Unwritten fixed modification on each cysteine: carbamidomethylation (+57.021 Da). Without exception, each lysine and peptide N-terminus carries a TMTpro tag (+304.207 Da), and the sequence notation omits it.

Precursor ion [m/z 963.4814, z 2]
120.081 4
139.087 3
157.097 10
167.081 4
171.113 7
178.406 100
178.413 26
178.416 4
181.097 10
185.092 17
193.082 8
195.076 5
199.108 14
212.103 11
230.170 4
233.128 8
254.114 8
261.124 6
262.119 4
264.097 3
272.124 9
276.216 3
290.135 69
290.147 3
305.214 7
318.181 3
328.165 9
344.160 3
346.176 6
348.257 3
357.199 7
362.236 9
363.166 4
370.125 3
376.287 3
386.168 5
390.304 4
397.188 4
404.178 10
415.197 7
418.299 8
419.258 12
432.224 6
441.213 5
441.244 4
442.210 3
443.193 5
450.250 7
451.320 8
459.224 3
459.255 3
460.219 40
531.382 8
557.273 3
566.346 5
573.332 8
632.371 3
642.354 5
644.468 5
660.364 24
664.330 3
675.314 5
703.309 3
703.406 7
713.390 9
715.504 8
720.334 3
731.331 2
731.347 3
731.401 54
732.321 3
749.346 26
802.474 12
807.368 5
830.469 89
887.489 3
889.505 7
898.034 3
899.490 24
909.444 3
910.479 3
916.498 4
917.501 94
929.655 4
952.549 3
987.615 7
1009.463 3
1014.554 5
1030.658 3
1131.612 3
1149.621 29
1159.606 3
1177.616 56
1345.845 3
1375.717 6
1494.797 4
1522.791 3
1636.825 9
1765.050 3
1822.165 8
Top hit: GGPGSAVSPYPTFNPSS
Posterior probability: 99%
Molecular formula: C80[13C]7H129N19[15N]2O28
Error: -0.5 ppm
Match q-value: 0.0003
Source protein: Annexin A1 (ANXA1, P04083)
Peptide ends: one end was not made by the enzyme
Order taken from the database: P3-G4, P11-T12
Identified fragments: y2 at 193.082, y3 at 290.135, y4 at 404.178, y7 at 749.346, y9 at 1009.463, b1 at 362.236, b2 at 419.258, b4 at 573.332, b5 at 660.364, b6 at 731.401, b7 at 830.469, b8 at 917.501, b9 at 1014.554, b10 at 1177.616, b12 at 1375.717, b13 at 1522.791, b14 at 1636.825, y3-H2O at 272.124, y4-H2O at 386.168, y7-H2O at 731.331, y7-NH3 at 732.321, b5-H2O at 642.354, b6-H2O at 713.390, b8-H2O at 899.490, b10-H2O at 1159.606, a5 at 632.371, a6 at 703.406, a7 at 802.474, a8 at 889.505, a10 at 1149.621, a13 at 1494.797, int SP-CO at 157.097, int SP-H2O at 167.081, int AV at 171.113, int PT-H2O at 181.097, int SP at 185.092, int PT at 199.108, int NP at 212.103, int PY-CO at 233.128, int PY at 261.124, int FN at 262.119, int PTF-H2O at 328.165, int PTF at 346.176, int TFN at 363.166, int PYPT at 459.224, int PTFN at 460.219, int PTFNP at 557.273, int PYPTFN at 720.334, imm. F at 120.081, tag ion at 305.214

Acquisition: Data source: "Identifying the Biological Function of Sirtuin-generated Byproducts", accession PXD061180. Species of origin: Homo sapiens. Experimental condition: strain: HCT116; material: cell lysate; extract: soluble fraction after 48-58 °C heat gradient; multiplexed treatments: water control, O-acetyl-ADP-ribose, ADP-ribose, nicotinamide, NAD, AMP (1 mM each). The digest was prepared with trypsin. Note that the data were acquired on Orbitrap Fusion Lumos with HCD fragmentation.